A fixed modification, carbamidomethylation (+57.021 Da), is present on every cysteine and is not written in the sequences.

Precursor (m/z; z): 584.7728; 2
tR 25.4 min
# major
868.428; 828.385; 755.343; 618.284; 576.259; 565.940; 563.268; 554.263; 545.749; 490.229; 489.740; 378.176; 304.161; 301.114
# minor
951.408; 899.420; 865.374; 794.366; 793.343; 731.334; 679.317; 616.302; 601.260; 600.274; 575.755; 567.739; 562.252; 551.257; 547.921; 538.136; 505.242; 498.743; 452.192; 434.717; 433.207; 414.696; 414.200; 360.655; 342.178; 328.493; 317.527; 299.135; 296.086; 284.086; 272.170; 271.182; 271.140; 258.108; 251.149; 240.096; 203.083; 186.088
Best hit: [+43.0058]-EQIHQGEER - 0.99
Modifications: carbamylation on the N-terminus; Share of listed intensity explained: 62%; Bonds covered: 7 of 8; Measured neutral mass: 1167.531 Da
Peaks accounted for:
186.09 → int. QG
251.15 → int. IH
284.09 → b2-NH3+
301.11 → b2+
304.16 → y2+
378.18 → y6++
414.20 → b3+
433.21 → y3+
434.72 → y7++
452.19 → int. HQGE
489.74 → y8-H2O++
490.23 → y4+
498.74 → y8++
551.26 → b4+
576.26 → parent-NH3++
600.27 → y5-H2O+
601.26 → y5-NH3+
618.28 → y5+
679.32 → b5+
755.34 → y6+
865.37 → b7+
868.43 → y7+
Likely also present: AAQAPDGASEPR, 2+, precursor 585.28. Ions: b3+ 271.14, y2+ 272.17, b4+ 342.18, y6+ 616.30, y7+ 731.33, y8+ 828.39, y9+ 899.42

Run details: Origin (species): Homo sapiens. The sample: run type: fraction series; material: cell lysate tryptic digest; method: 2D SCX-RP UHPLC-MS/MS, long gradients; fraction: SCX 10 mM salt step. Digestion of the proteins employed trypsin. Note that fragmentation was by HCD.